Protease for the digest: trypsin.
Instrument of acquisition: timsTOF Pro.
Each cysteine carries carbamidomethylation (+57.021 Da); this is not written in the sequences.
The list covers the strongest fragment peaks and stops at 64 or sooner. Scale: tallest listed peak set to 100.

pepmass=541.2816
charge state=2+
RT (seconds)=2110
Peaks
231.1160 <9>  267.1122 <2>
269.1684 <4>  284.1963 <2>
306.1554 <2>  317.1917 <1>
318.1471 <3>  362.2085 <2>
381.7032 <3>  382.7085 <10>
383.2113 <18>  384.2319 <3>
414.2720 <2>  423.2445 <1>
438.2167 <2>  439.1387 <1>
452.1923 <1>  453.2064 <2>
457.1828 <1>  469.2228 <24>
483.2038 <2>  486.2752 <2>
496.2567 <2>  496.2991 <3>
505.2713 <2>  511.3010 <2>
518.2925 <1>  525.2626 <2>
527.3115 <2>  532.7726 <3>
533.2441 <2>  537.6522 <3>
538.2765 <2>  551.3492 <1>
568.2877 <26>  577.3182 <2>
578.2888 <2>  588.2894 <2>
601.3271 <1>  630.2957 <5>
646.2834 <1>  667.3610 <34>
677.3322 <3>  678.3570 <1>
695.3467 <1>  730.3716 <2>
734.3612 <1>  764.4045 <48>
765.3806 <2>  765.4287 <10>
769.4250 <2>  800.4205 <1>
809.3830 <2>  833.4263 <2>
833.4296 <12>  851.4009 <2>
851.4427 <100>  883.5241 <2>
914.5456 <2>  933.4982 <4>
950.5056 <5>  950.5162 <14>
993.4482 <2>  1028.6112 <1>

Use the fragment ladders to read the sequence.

Precursor neutral mass is 1080.549 Da (m/z 541.2816, charge state 2+).

The y ladder begins at 19.018 (water plus a proton) and is read from the C-terminus:
y2 306.1554: +287.1376 = a gap that fits M + R, or T + W (order open)
y3 469.2228: +163.0674 = Y
y4 568.2877: +99.0649 = V
y5 667.3610: +99.0733 = V
y6 764.4045: +97.0435 = P
y7 851.4427: +87.0382 = S
y8 950.5162: +99.0735 = V
Gap between the last y ion and the whole peptide (MH+): 131.04 = M

Take a proton (1.007) as the start and read the b series from the N-terminus:
b2 231.1160: +230.1087 = a gap that fits E + T, or M + V (order open)
b3 318.1471: +87.0311 = S

The steps fix MVSPVVY(287.1376 Da), where a mass stands for residues that they leave open.

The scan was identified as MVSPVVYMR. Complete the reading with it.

- MR: calculated 287.142, observed 287.1376
Total: 1080.546 Da calculated, 1080.549 Da from the precursor.

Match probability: 99%
Annotation: y7 (851.4427), y6 (764.4045), y5 (667.3610), y4 (568.2877), y3 (469.2228), y8 (950.5162), y7-H2O (833.4296), y6²⁺ (382.7085), b2 (231.1160), y8-NH3 (933.4982), b3 (318.1471), prec-NH3²⁺ (532.7726), internal VVY (362.2085), y2 (306.1554), b5-H2O (496.2567), y3-NH3 (452.1923)